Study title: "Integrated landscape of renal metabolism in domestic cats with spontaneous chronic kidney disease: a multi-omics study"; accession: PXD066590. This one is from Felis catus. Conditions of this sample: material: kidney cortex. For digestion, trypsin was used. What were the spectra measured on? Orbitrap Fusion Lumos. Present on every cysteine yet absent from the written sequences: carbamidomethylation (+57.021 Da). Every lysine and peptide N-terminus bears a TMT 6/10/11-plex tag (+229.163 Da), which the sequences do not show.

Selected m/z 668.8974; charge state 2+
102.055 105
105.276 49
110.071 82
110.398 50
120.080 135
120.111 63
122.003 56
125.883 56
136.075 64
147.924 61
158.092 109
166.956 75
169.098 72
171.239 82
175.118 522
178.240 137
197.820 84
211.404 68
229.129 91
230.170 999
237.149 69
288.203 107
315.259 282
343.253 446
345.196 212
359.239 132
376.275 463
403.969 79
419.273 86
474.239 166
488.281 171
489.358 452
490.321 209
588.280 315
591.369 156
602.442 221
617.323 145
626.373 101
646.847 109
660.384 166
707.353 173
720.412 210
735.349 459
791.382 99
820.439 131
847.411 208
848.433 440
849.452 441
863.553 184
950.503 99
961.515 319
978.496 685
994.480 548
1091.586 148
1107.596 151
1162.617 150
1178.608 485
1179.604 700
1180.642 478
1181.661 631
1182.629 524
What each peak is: y1 +K 376.275, y2 +L 489.358, y3 +I 602.442, y5 +NF 863.553, b1 +D 345.196, b2 +E 474.239, b3 +N 588.280, b4 +F 735.349, b5 +I 848.433, b6 +L 961.515, a4 707.353, a5 820.439, prec-NH3++ 660.384, Imm-E 102.055, Imm-F 120.080, tag ion 230.170
Candidate peptides:
1. DENFILK (firm, 99%)
Molecular formula: C56[13C]8H103N11[15N]2O17
Cleavages seen: 6 of 6
Measured neutral mass: 1335.780 Da
Order taken from the database: none
Looks chimeric with: LFTEEELAR (2+, m/z 668.87): y1 175.118, y3 359.239, y4 488.281, b2 490.321, b3 591.369, y5 617.323, b4 720.412, y7 847.411, b5 849.452, b6 978.496, y8 994.480, b7 1091.586, b8 1162.617